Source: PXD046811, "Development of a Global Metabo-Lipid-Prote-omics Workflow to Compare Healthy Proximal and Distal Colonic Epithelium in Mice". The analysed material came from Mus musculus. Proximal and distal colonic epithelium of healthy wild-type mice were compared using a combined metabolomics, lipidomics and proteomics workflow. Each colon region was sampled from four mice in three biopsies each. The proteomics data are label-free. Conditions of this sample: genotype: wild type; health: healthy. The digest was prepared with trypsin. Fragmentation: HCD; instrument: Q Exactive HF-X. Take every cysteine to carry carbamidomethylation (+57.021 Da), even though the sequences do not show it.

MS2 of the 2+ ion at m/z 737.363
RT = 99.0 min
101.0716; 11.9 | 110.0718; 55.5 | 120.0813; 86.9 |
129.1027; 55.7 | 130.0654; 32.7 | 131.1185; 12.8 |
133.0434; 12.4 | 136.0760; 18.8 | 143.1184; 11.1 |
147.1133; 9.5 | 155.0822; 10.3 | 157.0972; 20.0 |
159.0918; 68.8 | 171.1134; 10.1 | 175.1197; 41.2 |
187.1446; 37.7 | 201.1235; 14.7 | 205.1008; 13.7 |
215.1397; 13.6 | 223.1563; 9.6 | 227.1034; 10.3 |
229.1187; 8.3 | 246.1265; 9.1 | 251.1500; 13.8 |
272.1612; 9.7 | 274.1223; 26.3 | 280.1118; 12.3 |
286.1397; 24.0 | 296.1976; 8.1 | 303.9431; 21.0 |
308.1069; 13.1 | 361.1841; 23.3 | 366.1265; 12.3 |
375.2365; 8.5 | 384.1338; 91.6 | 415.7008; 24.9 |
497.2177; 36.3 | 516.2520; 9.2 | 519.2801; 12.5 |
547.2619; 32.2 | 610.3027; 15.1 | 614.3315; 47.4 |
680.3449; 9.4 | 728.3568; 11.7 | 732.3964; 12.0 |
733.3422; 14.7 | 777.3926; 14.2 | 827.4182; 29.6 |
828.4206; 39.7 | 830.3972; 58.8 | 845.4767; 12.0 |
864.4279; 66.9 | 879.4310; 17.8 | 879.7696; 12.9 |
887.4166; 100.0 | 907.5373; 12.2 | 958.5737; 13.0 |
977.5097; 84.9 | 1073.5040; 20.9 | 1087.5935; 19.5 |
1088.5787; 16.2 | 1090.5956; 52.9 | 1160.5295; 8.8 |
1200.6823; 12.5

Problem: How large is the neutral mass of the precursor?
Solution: Result 1472.711 Da; calc: (m/z − 1.00728) × 2.

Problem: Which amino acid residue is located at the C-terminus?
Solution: R (arginine).

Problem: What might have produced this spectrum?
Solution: DMHLLSCLESLR (99%)

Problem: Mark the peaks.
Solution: 110.07 (imm(H)), 133.04 (imm(C(cam))), 175.12 (y1), 366.13 (b3-H2O), 375.24 (y3), 384.13 (b3), 497.22 (b4), 610.30 (b5), 614.33 (y10^2+), 728.36 (precursor-H2O^2+), 777.39 (y6), 864.43 (y7), 977.51 (y8), 1090.60 (y9)

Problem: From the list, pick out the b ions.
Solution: b3, b4 and b5.

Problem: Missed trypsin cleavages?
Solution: None were missed.